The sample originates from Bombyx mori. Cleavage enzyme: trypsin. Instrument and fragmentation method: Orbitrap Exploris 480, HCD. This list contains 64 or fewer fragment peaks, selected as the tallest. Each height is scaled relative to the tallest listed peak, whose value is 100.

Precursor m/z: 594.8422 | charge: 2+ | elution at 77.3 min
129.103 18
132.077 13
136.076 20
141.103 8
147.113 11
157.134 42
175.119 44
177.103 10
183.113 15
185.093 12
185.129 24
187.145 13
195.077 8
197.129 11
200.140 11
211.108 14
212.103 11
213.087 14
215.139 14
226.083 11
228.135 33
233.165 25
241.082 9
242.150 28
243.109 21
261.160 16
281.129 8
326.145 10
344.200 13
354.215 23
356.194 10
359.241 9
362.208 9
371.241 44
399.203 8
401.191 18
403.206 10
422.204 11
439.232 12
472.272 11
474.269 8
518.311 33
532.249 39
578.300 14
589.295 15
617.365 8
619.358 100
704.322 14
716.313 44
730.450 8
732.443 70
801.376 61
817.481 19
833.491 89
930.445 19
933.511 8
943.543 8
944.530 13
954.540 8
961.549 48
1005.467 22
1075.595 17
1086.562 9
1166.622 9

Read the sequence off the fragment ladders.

Charge 2+ and m/z 594.8422 put the neutral mass of the precursor at 1187.670 Da.

y ladder from the C-terminus, baseline water + proton = 19.018:
y1 175.119: +156.101 = R
y3 371.241: +196.122 = a gap that may be P + V (this step gives no order)
y4 518.311: +147.070 = F
y5 619.358: +101.047 = T
y6 732.443: +113.085 = L/I
y7 833.491: +101.048 = T
y8 961.549: +128.058 = Q
y9 1075.595: +114.046 = N
The whole peptide (MH+) lies 113.08 above the last y ion, matching L/I

b ladder, read from the N-terminal end, beginning with a proton (1.007):
b2 228.135: +227.128 = a gap that may be A + R, or L/I + N, or Q + V (this step gives no order)
b3 356.194: +128.059 = Q

That gives LNQTLTF[gap 196.122]R; these steps do not settle the rest. I and L are not distinguished.

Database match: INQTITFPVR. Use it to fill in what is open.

PV weighs 196.121, for the gap of 196.122.
Whole peptide: calculated 1187.666 Da, measured 1187.670.

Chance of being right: 99%
Peak identities:
mz,ion
175.12,y1
187.15,internal TI-CO
197.13,internal PV
200.14,a2
211.11,b2-NH3
215.14,internal TI
228.14,b2
243.11,internal NQ
344.20,internal FPV
354.22,y3-NH3
356.19,b3
362.21,internal ITF
371.24,y3
439.23,b4-H2O
472.27,y8-H2O 2+
518.31,y4
619.36,y5
732.44,y6
833.49,y7
943.54,y8-H2O
944.53,y8-NH3
961.55,y8
1075.60,y9
Another precursor seems to contribute: AIGFPDDDAIR, 2+, precursor 595.30. Ions: b2 185.13, b3 242.15, y3 359.24, y4 474.27, y5 589.30, y6 704.32, y7 801.38, y9 1005.47